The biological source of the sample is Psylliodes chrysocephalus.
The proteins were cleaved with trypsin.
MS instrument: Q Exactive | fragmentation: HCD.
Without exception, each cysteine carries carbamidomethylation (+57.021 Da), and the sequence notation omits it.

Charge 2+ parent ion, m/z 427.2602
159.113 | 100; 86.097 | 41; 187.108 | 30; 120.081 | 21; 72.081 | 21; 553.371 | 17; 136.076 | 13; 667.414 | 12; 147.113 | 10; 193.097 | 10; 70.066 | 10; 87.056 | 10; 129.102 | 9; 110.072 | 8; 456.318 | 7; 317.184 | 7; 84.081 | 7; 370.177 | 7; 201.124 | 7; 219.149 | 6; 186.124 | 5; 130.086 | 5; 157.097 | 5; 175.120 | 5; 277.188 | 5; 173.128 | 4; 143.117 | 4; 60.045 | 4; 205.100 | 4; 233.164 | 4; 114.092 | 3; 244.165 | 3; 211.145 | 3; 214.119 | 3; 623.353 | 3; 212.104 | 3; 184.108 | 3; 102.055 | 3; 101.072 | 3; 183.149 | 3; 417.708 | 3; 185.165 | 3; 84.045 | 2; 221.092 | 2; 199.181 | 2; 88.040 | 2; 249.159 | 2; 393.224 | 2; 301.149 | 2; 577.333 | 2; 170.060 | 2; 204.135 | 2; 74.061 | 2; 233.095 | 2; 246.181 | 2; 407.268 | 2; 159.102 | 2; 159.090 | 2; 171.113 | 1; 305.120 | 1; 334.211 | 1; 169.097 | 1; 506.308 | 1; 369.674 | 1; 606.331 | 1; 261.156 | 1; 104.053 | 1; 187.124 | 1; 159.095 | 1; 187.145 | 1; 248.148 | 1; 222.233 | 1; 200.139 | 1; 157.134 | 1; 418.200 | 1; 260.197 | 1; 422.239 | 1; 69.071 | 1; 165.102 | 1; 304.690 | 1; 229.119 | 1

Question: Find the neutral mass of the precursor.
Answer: Applying (m/z − 1.00728) × 2 yields 852.506 Da.

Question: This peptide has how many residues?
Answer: The peptide is 8 residues long.

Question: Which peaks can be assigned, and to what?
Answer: {"a2": 159.113, "immonium L/I": 86.097, "b2": 187.108, "immonium V": 72.081, "y5": 553.371, "y6": 667.414, "y1": 147.113, "immonium P": 70.066, "immonium N": 87.056, "y1-H2O": 129.102, "y4": 456.318, "immonium K-NH3": 84.081, "VN-CO internal": 186.124, "y1-NH3": 130.086, "y5^2": 277.188, "a1": 60.045, "PL internal": 211.145, "VN internal": 214.119, "NP internal": 212.104, "NP-CO internal": 184.108, "PL-CO internal": 183.149, "b3": 301.149, "y2": 246.181, "PPLV internal": 407.268, "y6^2": 334.211, "b2-H2O": 169.097, "NPPL internal": 422.239}

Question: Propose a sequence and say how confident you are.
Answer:
  SVNPPLVK, fairly high

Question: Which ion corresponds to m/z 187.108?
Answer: The signal at m/z 187.108 is annotated b2: the first 2 residues (SV), charge 1+.

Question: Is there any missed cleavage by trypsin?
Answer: No, none.